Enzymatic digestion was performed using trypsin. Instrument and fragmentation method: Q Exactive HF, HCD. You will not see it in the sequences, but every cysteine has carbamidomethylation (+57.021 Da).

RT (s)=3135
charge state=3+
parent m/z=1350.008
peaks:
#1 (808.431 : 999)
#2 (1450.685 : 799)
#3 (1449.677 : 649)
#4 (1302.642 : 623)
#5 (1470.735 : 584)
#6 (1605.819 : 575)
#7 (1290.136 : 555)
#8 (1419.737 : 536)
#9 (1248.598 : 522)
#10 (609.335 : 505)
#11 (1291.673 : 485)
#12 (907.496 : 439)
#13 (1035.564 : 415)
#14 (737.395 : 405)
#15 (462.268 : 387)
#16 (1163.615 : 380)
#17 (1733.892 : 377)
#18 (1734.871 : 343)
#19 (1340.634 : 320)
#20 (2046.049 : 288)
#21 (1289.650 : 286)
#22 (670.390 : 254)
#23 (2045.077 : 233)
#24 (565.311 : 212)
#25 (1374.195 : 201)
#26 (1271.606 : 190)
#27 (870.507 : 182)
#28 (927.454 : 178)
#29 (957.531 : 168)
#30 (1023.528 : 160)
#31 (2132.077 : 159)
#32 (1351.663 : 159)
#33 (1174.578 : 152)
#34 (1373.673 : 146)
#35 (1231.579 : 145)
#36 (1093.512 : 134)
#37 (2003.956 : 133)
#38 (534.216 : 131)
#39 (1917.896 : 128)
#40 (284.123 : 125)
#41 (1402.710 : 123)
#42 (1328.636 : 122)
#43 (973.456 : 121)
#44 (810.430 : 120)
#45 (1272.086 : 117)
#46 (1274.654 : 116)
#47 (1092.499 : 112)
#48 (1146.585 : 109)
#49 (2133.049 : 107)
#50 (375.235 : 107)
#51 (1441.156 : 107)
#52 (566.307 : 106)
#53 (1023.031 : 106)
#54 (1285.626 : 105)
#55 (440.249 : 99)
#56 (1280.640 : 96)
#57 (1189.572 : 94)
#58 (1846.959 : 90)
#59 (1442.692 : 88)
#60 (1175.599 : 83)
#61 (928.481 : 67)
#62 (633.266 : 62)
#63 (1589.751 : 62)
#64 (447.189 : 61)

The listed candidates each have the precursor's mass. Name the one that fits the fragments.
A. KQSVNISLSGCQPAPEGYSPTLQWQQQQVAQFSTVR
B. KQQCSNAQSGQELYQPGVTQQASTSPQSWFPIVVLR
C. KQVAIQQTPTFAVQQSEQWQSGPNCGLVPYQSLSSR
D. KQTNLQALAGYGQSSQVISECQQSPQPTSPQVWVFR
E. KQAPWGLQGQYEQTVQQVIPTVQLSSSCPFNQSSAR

A, which is KQSVNISLSGCQPAPEGYSPTLQWQQQQVAQFSTVR. Matched b and y ions per candidate: 26 for A, 3 for B, 1 for C, 0 for D and 0 for E.

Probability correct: 0.99
Fragment ions: y3 = 375.24 | y4 = 462.27 | y5 = 609.34 | y6 = 737.40 | y7 = 808.43 | y8 = 907.50 | y9 = 1035.56 | y10 = 1163.62 | y11 = 1291.67 | y12 = 1419.74 | y13 = 1605.82 | y14 = 1733.89 | y15 = 1846.96 | y17 = 2045.08 | y17(2+) = 1023.03 | y18 = 2132.08 | y22(2+) = 1289.65 | y24(2+) = 1373.67 | y28(2+) = 1589.75 | b6 = 670.39 | b8 = 870.51 | b9 = 957.53 | b11 = 1174.58 | b12 = 1302.64 | b14 = 1470.74 | b19 = 2003.96 | y10-NH3 = 1146.59 | y11-NH3 = 1274.65 | y12-NH3 = 1402.71 | y22-H2O(2+) = 1280.64 | b12-NH3 = 1285.63 | internal-PEG = 284.12 | internal-PTLQ = 440.25 | internal-PEGY = 447.19 | internal-PEGYS = 534.22 | y17(2+) 13C = 1023.53